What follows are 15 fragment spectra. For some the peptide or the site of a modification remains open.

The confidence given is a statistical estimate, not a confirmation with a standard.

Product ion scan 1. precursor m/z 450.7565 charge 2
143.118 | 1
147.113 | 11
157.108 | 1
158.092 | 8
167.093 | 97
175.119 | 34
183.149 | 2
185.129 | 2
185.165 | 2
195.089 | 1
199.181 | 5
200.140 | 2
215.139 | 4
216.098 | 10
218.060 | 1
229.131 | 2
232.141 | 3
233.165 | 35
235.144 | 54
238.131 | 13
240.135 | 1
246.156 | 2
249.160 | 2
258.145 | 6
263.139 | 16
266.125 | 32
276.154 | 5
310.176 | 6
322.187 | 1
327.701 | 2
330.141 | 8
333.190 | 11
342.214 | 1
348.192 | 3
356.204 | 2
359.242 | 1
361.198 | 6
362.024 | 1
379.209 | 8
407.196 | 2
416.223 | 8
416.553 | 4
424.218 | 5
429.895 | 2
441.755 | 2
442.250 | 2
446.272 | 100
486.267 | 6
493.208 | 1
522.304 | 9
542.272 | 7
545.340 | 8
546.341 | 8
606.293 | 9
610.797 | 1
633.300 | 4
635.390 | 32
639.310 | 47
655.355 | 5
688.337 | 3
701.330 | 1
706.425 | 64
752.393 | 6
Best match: H[Carbamidomethyl]ALYLAR
How sure: 85%
Lower-ranked matches: none
PTMs: carbamidomethylation on H1
Molecular formula: C41H65N13O10
Organism: Caenorhabditis elegans
Precursor neutral mass: 899.498 Da
Fragment matches:
175.119,y1
246.156,y2
359.242,y3
522.304,y4
635.390,y5
706.425,y6
266.125,b2
379.209,b3
542.272,b4
655.355,b5
157.108,y1-H2O
158.092,y1-NH3
229.131,y2-NH3
342.214,y3-NH3
361.198,b3-H2O
167.093,a1
238.131,a2
441.755,precursor-H2O++
185.129,internal-AL
348.192,internal-ALY

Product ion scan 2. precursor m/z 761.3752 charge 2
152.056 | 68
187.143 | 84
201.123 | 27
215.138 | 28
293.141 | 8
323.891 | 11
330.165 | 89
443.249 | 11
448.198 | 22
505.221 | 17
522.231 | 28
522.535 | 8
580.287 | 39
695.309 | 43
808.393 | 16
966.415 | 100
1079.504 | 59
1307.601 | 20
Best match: TLDILSN[Deamidated]ELSQC[Carbamidomethyl]K
How sure: 85%
Lower-ranked matches: none
PTMs: deamidation on N7 and carbamidomethylation on C12
Molecular formula: C63H108N16O25S
Organism: Caenorhabditis elegans
Precursor neutral mass: 1520.736 Da
Fragment matches:
522.231,y4
966.415,y8
1079.504,y9
1307.601,y11
215.138,b2
330.165,b3
443.249,b4
187.143,a2
201.123,internal-LS

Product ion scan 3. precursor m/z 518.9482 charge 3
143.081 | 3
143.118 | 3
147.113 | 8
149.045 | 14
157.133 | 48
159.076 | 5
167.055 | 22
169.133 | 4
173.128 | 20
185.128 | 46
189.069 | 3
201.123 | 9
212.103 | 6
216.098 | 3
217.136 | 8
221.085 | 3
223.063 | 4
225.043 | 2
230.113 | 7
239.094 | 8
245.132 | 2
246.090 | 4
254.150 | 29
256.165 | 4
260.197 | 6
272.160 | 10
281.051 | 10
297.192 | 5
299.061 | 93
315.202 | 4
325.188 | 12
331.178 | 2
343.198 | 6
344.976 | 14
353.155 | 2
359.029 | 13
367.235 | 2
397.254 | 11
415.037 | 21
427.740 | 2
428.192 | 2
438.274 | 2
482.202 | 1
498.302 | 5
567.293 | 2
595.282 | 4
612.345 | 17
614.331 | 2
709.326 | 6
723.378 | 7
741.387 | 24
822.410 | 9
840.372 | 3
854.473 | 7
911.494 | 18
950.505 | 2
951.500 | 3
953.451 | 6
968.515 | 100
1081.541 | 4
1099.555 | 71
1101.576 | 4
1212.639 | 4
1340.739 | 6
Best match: LAASIMGGLENTHIK
How sure: 99%
Lower-ranked matches: none
PTMs: none
Molecular formula: C67H115N19O21S
Organism: Caenorhabditis elegans
Precursor neutral mass: 1553.823 Da
Fragment matches:
147.113,y1
260.197,y2
397.254,y3
498.302,y4
612.345,y5
741.387,y6
854.473,y7
427.740,y7++
911.494,y8
968.515,y9
1099.555,y10
1212.639,y11
185.128,b2
256.165,b3
343.198,b4
723.378,y6-H2O
950.505,y9-H2O
1081.541,y10-H2O
325.188,b4-H2O
438.274,b5-H2O
157.133,a2
315.202,a4
143.081,internal-AA
159.076,internal-AS
173.128,internal-SI-CO
189.069,internal-MG
201.123,internal-SI
212.103,internal-AAS-H2O
216.098,internal-NT
217.136,internal-IM-CO
230.113,internal-AAS
245.132,internal-IM
246.090,internal-MGG
254.150,internal-ASI-H2O
272.160,internal-ASI
353.155,internal-NTH
482.202,internal-ENTH

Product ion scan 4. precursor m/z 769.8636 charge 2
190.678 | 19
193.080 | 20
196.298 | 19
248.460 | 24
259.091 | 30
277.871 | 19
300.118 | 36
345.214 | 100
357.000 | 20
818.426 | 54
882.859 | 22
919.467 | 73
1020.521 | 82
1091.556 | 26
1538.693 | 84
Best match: STEEATTSEVSAPTK isolated at M+1
How sure: 90%
Lower-ranked matches: none
PTMs: none
Molecular formula: C62H104N16O29
Organism: Caenorhabditis elegans
Precursor neutral mass: 1537.713 Da (M+1 peak)
Fragment matches:
345.214,y3
818.426,y8
919.467,y9
1020.521,y10
1091.556,y11
300.118,b3-H2O
259.091,internal-EE

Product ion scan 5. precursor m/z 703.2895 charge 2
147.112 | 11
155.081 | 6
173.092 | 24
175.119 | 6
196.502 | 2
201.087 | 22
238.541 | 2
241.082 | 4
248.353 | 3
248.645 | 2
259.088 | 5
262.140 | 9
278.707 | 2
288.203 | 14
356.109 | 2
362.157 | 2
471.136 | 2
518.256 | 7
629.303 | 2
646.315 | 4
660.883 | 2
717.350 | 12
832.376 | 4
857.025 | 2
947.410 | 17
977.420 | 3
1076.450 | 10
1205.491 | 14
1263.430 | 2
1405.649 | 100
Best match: AEEEDDAQN[Deamidated]DIR
How sure: 95%
Lower-ranked matches: none
PTMs: deamidation on N9
Molecular formula: C54H84N16O28
Precursor neutral mass: 1404.564 Da
Fragment matches:
175.119,y1
288.203,y2
518.256,y4
646.315,y5
717.350,y6
832.376,y7
947.410,y8
1076.450,y9
1205.491,y10
201.087,b2
173.092,a2

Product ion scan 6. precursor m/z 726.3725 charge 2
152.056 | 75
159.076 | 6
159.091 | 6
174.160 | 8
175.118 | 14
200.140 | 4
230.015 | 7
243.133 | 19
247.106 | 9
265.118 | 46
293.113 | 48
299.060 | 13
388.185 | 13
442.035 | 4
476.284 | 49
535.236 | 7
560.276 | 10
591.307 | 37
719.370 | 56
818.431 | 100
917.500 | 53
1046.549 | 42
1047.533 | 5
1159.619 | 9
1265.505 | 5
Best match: EYLEVVQN[Deamidated]SITR
How sure: 99%
Lower-ranked matches: none
PTMs: deamidation on N8
Molecular formula: C63H102N16O23
Organism: Caenorhabditis elegans
Precursor neutral mass: 1450.730 Da
Fragment matches:
175.118,y1
476.284,y4
591.307,y5
719.370,y6
818.431,y7
917.500,y8
1046.549,y9
1159.619,y10
293.113,b2
535.236,b4
388.185,b3-H2O
265.118,a2
243.133,internal-LE

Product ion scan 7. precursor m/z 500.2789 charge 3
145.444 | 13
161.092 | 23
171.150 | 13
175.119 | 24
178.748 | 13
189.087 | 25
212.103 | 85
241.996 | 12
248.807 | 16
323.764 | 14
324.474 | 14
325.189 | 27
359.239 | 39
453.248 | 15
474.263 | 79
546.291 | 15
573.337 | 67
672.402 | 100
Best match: TSPNIQSVVVDIAR
How sure: 90%
Lower-ranked matches: none
PTMs: none
Molecular formula: C64H111N19O22
Organism: Caenorhabditis elegans
Precursor neutral mass: 1497.815 Da
Fragment matches:
175.119,y1
359.239,y3
474.263,y4
573.337,y5
672.402,y6
189.087,b2
161.092,a2
212.103,internal-PN
325.189,internal-PNI

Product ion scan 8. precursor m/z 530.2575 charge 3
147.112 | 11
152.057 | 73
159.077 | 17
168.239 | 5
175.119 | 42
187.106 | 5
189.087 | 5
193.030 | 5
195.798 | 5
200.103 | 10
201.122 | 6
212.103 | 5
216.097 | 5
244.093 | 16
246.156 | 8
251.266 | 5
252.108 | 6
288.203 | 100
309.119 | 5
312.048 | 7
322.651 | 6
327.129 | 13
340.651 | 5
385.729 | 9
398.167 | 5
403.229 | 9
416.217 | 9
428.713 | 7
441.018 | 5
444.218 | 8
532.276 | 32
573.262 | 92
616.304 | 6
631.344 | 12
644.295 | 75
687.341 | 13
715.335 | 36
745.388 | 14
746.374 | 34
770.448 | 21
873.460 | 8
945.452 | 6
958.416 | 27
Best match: RSAEEAAQDVEN[Deamidated]LR
How sure: 99%
Lower-ranked matches: none
PTMs: deamidation on N12
Molecular formula: C63H105N21O27
Organism: Caenorhabditis elegans
Precursor neutral mass: 1587.751 Da
Fragment matches:
175.119,y1
288.203,y2
403.229,y3
532.276,y4
631.344,y5
746.374,y6
945.452,y8
444.218,b4
573.262,b5
644.295,b6
322.651,b6++
715.335,b7
958.416,b9
428.713,y7-H2O++
616.304,a6
687.341,a7
159.077,internal-SA
200.103,internal-AQ
216.097,internal-QD-CO
244.093,internal-QD

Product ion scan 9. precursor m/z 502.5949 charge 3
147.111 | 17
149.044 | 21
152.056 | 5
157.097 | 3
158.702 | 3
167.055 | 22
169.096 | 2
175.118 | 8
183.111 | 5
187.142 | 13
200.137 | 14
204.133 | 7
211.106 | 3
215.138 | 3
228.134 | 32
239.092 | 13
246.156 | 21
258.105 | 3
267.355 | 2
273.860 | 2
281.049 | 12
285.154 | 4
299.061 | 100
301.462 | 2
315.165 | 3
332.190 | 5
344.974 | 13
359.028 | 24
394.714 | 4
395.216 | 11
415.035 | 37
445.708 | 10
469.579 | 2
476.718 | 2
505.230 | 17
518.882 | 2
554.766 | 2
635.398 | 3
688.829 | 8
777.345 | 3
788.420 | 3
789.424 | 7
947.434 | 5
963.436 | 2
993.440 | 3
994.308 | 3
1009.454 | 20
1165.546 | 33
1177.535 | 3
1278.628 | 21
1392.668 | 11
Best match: INLGVGAYRDDQGK
How sure: 99%
Lower-ranked matches: none
PTMs: none
Molecular formula: C64H104N20O22
Precursor neutral mass: 1504.763 Da
Fragment matches:
147.111,y1
204.133,y2
332.190,y3
476.718,y8++
1009.454,y9
505.230,y9++
554.766,y10++
1165.546,y11
1278.628,y12
1392.668,y13
228.134,b2
788.420,b8
315.165,y3-NH3
211.106,b2-NH3
200.137,a2
285.154,internal-NLG

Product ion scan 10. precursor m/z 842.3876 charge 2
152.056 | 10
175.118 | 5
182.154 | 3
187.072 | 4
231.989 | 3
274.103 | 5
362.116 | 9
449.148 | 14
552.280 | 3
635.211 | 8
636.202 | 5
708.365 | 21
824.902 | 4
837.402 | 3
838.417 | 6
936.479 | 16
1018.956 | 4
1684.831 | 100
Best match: C[Pyro-carbamidomethyl]FASGEIVEGVNQYK
How sure: 70%
Lower-ranked matches: none
Precursor neutral mass: 1682.761 Da
Fragment matches:
552.280,y4
708.365,y6
837.402,y7
936.479,y8
362.116,b3
449.148,b4
635.211,b6
274.103,internal-SGE

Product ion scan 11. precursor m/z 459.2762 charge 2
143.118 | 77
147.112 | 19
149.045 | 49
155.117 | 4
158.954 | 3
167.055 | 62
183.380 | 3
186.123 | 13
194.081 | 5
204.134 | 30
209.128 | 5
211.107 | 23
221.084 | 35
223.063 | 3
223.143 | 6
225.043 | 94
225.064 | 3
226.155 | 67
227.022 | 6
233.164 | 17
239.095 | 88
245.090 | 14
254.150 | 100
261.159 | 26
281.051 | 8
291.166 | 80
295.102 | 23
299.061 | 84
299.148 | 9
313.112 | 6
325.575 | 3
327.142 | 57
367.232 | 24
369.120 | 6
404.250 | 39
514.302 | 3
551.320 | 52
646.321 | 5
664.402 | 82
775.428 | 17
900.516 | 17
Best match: [Delta:H(2)C(2)]-VQIFLSGK
How sure: 90%
Lower-ranked matches: none
PTMs: an acetaldehyde adduct on the N-terminus
Organism: Caenorhabditis elegans
Precursor neutral mass: 916.538 Da
Fragment matches:
147.112,y1
204.134,y2
291.166,y3
404.250,y4
551.320,y5
664.402,y6
254.150,b2
367.232,b3
514.302,b4
186.123,y2-H2O
775.428,y7-NH3
226.155,a2
233.164,internal-IF-CO
261.159,internal-IF

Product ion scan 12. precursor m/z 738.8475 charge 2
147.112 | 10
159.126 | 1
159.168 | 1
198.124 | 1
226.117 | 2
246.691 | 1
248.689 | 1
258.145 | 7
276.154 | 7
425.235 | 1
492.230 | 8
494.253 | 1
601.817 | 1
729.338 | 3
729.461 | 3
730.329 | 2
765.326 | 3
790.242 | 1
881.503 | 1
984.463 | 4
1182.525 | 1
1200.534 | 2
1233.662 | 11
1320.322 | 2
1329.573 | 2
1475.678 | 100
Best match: VADDQVNLETDEK isolated at M+1
How sure: 75%
Lower-ranked matches: none
Precursor neutral mass: 1475.680 Da (M+1 peak)
Fragment matches:
147.112,y1
276.154,y2
492.230,y4
984.463,b9
1200.534,b11
1329.573,b12
1182.525,b11-H2O
258.145,a3
729.338,precursor-H2O++
1475.678,precursor

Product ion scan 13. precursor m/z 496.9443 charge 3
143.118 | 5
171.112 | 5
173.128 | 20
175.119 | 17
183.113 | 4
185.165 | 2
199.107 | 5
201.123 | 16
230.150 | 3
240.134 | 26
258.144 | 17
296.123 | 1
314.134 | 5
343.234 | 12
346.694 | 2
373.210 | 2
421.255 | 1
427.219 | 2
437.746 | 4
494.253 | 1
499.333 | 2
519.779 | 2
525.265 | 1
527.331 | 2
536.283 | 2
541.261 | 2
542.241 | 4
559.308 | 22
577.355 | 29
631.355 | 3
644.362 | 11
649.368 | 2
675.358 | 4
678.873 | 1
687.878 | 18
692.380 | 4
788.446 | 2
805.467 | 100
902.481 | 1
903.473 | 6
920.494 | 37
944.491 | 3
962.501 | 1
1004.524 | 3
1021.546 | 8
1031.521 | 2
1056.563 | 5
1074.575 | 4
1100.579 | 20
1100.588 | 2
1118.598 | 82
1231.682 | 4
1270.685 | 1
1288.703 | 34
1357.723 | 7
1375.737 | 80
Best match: ISGLPTN[Deamidated]IDFVRR
How sure: 98%
Lower-ranked matches: none
PTMs: deamidation on N7
Molecular formula: C66H109N19O20
Organism: Caenorhabditis elegans
Precursor neutral mass: 1487.811 Da
Fragment matches:
175.119,y1
577.355,y4
692.380,y5
346.694,y5++
805.467,y6
920.494,y7
1021.546,y8
1118.598,y9
1231.682,y10
1288.703,y11
1375.737,y12
201.123,b2
258.144,b3
675.358,y5-NH3
788.446,y6-NH3
902.481,y7-H2O
903.473,y7-NH3
1004.524,y8-NH3
1100.588,y9-H2O
1270.685,y11-H2O
1357.723,y12-H2O
183.113,b2-H2O
240.134,b3-H2O
173.128,a2
230.150,a3
143.118,internal-GL-CO
171.112,internal-GL
199.107,internal-PT
296.123,internal-PTN[Deamidated]-H2O
314.134,internal-PTN[Deamidated]
427.219,internal-LPTN[Deamidated]
542.241,internal-PTN[Deamidated]ID

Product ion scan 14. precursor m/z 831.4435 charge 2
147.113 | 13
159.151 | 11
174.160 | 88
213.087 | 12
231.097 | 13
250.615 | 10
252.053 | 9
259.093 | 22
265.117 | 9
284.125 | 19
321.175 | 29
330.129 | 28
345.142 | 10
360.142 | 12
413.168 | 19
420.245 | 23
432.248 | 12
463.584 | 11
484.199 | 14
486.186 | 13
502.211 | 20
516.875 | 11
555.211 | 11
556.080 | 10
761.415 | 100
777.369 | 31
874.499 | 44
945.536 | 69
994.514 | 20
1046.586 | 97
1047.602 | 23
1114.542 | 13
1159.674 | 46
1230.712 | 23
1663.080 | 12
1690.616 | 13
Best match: ATEEALTALGANVVSSK isolated at M+1
How sure: 99%
Lower-ranked matches: none
PTMs: none
Molecular formula: C70H121N19O27
Organism: Caenorhabditis elegans
Precursor neutral mass: 1660.872 Da (M+1 peak)
Fragment matches:
147.113,y1
321.175,y3
420.245,y4
761.415,y8
874.499,y9
945.536,y10
1046.586,y11
1159.674,y12
1230.712,y13
502.211,b5
284.125,b3-H2O
413.168,b4-H2O
484.199,b5-H2O
213.087,internal-TE-H2O
231.097,internal-TE
259.093,internal-EE
330.129,internal-EEA
360.142,internal-TEE

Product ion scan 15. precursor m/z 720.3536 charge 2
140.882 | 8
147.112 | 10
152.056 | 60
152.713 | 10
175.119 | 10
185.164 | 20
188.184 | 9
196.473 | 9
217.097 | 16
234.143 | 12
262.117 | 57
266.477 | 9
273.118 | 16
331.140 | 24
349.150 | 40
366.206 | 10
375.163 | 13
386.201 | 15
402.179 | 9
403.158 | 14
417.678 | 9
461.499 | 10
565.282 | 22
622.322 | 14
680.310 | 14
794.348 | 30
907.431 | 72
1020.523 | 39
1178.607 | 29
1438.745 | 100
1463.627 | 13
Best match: FNSAILNN[Deamidated]TETSK
How sure: 95%
Lower-ranked matches: none
PTMs: deamidation on N8
Molecular formula: C61H98N16O24
Organism: Caenorhabditis elegans
Precursor neutral mass: 1438.693 Da
Fragment matches:
147.112,y1
234.143,y2
565.282,y5
680.310,y6
794.348,y7
907.431,y8
1020.523,y9
1178.607,y11
262.117,b2
349.150,b3
331.140,b3-H2O
402.179,b4-H2O
403.158,b4-NH3
273.118,internal-NSA
386.201,internal-NSAI

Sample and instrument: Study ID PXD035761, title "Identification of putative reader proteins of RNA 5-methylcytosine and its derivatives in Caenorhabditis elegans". Sample organism: Caenorhabditis elegans. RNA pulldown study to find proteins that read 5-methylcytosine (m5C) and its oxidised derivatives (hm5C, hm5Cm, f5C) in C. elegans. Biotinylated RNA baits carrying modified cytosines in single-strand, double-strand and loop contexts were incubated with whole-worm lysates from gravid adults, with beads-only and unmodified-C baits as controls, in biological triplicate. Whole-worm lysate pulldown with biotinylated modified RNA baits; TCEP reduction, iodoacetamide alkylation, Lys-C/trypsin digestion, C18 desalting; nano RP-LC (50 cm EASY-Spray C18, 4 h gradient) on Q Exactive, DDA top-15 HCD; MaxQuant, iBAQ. Proteins were cut into peptides with trypsin. Mass spectrometer used: Q Exactive. Where isotope peaks gave a fragment's charge, it was converted to its singly charged m/z.